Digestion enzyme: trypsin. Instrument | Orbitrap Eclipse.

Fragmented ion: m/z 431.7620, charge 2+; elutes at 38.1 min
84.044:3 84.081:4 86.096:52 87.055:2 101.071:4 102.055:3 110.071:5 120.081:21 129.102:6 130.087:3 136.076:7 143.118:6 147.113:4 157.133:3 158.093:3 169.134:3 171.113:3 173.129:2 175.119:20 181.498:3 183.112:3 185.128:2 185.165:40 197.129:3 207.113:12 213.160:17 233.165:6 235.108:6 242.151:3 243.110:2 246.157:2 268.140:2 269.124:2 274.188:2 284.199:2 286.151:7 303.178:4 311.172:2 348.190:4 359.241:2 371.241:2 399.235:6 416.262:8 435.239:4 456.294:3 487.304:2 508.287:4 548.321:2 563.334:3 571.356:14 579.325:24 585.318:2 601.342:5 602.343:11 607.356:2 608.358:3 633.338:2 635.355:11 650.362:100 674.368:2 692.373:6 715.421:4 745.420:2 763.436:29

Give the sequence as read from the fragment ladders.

The neutral mass of the precursor (m/z 431.7620, 2+) is 861.509 Da.

The y series is read from the C-terminus and starts from water plus a proton (19.018):
y1 175.119: +156.101 = R
y2 303.178: +128.059 = Q
y3 416.262: +113.084 = L/I
y4 579.325: +163.063 = Y
y5 650.362: +71.037 = A
From the last y ion to the intact peptide (MH+): 212.15 = maybe L/I + V; order not shown

b series (read from the N-terminus; start 1.007, a proton):
b2 213.160: +212.153 = maybe L/I + V; order not shown
b3 284.199: +71.039 = A

Partial sequence: [212.153]AYLQR. L is written for L/I.

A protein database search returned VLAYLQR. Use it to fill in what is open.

212.153 = VL (calculated 212.152)
Its calculated mass is 861.507 Da, and the precursor gives 861.509.

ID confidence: 99%
Fragment annotation:
  175.119 y1
  303.178 y2
  416.262 y3
  579.325 y4
  650.362 y5
  213.160 b2
  284.199 b3
  158.093 y1-NH3
  286.151 y2-NH3
  399.235 y3-NH3
  633.338 y5-NH3
  185.165 a2
  157.133 internal-LA-CO
  185.128 internal-LA
  207.113 internal-AY-CO
  235.108 internal-AY
  242.151 internal-LQ
  348.190 internal-LAY
  84.044 Imm-Q-NH3
  86.096 Imm-L/I
  101.071 Imm-Q
  136.076 Imm-Y